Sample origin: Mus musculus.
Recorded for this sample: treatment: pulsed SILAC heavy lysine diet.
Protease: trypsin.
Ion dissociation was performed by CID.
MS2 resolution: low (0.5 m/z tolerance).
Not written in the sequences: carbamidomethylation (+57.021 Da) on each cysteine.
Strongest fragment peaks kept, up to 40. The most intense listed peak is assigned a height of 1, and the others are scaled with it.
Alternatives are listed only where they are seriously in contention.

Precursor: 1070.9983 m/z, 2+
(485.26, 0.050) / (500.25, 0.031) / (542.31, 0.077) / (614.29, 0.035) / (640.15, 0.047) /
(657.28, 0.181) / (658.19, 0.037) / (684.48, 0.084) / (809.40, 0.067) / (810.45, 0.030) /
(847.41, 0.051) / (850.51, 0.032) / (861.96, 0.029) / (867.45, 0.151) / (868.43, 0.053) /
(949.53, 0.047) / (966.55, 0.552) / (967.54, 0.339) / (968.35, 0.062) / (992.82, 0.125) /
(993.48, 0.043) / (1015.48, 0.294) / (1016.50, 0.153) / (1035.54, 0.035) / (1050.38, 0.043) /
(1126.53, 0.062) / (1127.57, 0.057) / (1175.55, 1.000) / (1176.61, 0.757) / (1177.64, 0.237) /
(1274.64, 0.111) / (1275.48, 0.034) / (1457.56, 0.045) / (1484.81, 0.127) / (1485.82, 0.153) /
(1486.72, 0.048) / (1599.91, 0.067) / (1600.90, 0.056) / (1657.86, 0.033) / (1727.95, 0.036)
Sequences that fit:
1. (carb)-NQQQDPLVCPAYQAYFR	probable
Calculated mass: 2139.9796 Da
Mass error: +1.1 ppm
Cleavages seen: 10 of 16
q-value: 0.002
Neutral mass: 2139.982 Da
Fragment assignments: 485.26 y3; 542.31 b4; 640.15 b5-17; 657.28 b5; 658.19 b5 13C; 684.48 y5; 847.41 y6; 850.51 b7-17; 867.45 b7; 868.43 b7 13C; 949.53 b8-17; 966.55 b8; 967.54 b8 13C; 992.82 y16^2; 1015.48 y8; 1016.50 y8 13C; 1126.53 b9; 1175.55 y9; 1176.61 y9 13C; 1274.64 y10; 1275.48 y10 13C; 1457.56 b12; 1484.81 y12; 1599.91 y13; 1600.90 y13 13C; 1727.95 y14